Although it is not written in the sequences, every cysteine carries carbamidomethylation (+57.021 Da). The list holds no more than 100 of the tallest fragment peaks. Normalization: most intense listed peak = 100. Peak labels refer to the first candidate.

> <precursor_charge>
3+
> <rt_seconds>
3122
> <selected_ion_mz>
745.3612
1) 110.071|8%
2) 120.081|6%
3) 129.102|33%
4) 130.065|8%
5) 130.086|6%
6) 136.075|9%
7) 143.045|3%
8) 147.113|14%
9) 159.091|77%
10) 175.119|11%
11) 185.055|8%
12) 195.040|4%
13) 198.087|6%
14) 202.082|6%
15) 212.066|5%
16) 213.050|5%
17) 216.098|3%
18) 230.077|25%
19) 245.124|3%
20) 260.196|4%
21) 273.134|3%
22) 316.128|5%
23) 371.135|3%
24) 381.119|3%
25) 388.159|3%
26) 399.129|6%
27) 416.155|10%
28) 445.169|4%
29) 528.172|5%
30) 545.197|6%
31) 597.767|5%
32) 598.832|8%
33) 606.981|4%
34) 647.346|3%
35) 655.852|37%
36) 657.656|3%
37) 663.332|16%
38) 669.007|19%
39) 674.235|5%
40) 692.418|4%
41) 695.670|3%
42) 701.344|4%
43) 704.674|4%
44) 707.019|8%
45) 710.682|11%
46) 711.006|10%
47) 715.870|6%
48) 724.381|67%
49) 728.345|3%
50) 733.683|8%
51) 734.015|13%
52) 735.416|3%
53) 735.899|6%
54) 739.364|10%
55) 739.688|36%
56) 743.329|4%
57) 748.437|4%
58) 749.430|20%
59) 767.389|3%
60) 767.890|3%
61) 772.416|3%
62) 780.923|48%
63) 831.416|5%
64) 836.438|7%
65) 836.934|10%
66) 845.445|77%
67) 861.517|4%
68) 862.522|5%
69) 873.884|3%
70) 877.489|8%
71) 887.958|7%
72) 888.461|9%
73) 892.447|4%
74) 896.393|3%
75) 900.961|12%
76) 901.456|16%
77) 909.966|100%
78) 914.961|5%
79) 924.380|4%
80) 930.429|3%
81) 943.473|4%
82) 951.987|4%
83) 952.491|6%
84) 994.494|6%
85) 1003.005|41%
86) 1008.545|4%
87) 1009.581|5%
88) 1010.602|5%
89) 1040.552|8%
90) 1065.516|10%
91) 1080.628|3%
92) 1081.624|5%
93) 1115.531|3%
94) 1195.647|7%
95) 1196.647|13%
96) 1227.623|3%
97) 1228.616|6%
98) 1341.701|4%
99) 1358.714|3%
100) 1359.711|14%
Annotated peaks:
110.071,Imm-H
120.081,Imm-F
136.075,Imm-Y
159.091,Imm-W
175.119,y1+
202.082,a2+
212.066,b2-H2O+
213.050,b2-NH3+
230.077,b2+
245.124,y2-NH3+
316.128,int(WE)
388.159,a3+
399.129,b3-NH3+
416.155,b3+
445.169,int(WEE)
528.172,b4-NH3+
545.197,b4+
597.767,b9++
598.832,y10++
606.981,y15+++
655.852,y11++
669.007,y16+++
674.235,b5+
707.019,y17+++
715.870,y12-NH3++
724.381,y12++
739.364,prec-H2O+++
739.688,prec-NH3+++
743.329,b11++
749.430,y7+
772.416,y13-NH3++
780.923,y13++
836.438,y14-H2O++
836.934,y14-NH3++
845.445,y14++
873.884,b14++
877.489,y8+
896.393,a7+
900.961,y15-H2O++
901.456,y15-NH3++
909.966,y15++
924.380,b7+
930.429,b15++
994.494,y16-NH3++
1003.005,y16++
1040.552,y9+
1196.647,y10+
Best match: DNWEELHNRYQGGFLISR
Match probability: 99%
Runners-up: -
Calculated mass: 2233.0665 Da
Intensity explained: 71%
Bond coverage: 14 of 17

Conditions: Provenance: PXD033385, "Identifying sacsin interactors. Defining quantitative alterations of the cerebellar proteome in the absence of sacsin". The study covers Homo sapiens and Mus musculus. Conditions of this sample: strain: C57BL/6; material: cerebellum; genotype: wild type; extract: whole tissue lysate (8 M urea); method: Orbitrap Exploris 480. Protein cleavage by trypsin. The fragmentation method was HCD.